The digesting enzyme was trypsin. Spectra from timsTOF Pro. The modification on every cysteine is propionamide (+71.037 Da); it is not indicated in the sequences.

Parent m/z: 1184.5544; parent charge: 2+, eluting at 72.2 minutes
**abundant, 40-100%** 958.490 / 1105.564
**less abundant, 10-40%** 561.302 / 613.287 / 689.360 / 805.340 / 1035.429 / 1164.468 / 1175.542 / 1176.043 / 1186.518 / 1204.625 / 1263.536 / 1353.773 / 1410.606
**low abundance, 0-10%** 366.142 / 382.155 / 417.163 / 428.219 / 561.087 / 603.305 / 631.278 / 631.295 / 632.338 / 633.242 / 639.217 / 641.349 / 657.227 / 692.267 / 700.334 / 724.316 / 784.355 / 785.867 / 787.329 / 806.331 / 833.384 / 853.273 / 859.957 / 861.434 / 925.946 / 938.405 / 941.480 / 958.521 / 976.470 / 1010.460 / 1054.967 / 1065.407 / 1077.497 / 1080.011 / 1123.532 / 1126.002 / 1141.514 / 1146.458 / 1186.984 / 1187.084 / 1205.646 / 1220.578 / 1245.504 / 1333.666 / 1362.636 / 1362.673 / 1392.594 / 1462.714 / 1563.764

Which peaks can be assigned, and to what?
561.302 y5
632.338 y6
689.360 y7
861.434 y9
958.490 y10
1105.564 y11
1204.625 y12
1333.666 y13
1462.714 y14
1563.764 y15
925.946 y17++
976.470 y18++
1077.497 y20++
417.163 b4
631.295 b6
805.340 b7
1035.429 b9
1164.468 b10
1263.536 b11
1410.606 b12
941.480 y10-NH3
1126.002 y21-H2O++
613.287 b6-H2O
787.329 b7-H2O
1146.458 b10-H2O
1392.594 b12-H2O
1175.542 p-H2O++
1176.043 p-NH3++

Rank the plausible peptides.
VDSDTLCTEEVFPTAGAGTDLR - 0.99

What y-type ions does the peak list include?
y5, y6, y7, y9, y10, y11, y12, y13, y14, y15, y17, y18 and y20.

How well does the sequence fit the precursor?
m/z calculated: 1184.5523. Resulting error: +1.8 ppm.